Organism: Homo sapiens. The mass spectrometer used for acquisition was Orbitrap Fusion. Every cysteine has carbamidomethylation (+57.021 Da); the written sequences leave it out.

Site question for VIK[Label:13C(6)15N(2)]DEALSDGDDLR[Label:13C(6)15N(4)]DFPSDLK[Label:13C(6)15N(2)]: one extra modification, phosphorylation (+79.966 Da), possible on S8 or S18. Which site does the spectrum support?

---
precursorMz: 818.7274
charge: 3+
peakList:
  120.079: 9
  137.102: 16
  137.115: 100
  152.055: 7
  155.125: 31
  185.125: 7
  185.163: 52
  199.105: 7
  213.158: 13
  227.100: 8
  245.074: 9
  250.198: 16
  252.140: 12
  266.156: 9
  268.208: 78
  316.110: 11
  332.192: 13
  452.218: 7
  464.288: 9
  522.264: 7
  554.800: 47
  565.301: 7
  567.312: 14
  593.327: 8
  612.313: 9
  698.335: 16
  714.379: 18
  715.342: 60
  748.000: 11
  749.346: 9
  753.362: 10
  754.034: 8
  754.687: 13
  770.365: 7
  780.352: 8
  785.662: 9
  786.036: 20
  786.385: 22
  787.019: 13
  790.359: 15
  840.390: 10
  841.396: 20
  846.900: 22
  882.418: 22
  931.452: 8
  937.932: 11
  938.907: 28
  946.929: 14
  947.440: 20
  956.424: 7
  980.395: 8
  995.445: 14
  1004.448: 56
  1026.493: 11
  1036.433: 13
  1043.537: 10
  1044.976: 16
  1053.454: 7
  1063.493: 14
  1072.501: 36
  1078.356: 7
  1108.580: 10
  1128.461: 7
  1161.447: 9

Ion evidence (y9++ at 554.800, y12++ at 698.335 and y6 at 714.379) fits S8, not S18. With the modification at S8, the peptide reads VIK[Label:13C(6)15N(2)]DEALS[Phospho]DGDDLR[Label:13C(6)15N(4)]DFPSDLK[Label:13C(6)15N(2)].

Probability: 0.99
Explained peaks: y1-H2O (137.115) | y2 (268.208) | y18-H3PO4++ (1004.448) | a2 (185.163) | y9++ (554.800) | y19-H3PO4++ (1072.501) | y1 (155.125) | y16-H3PO4++ (882.418) | y15-H3PO4++ (846.900) | y17-H3PO4++ isotope (947.440) | precursor-H3PO4+++ (786.036) | y6 (714.379) | y12++ (698.335) | y2-H2O (250.198) | b19-H3PO4++ (1044.976) | y14-H3PO4++ (790.359) | y17-H3PO4++ (946.929) | y5 (567.312) | b18++ (1036.433) | b2 (213.158) | int. K[Label:13C(6)15N(2)]D (252.140) | int. DEA (316.110) | y19+++ (748.000) | y9 (1108.580) | immonium F (120.079) | int. DE (245.074) | y10++ (612.313) | b4 (464.288) | b5 (593.327) | int. AL (185.125) | y18++ (1053.454) | int. K[Label:13C(6)15N(2)]DEA (452.218)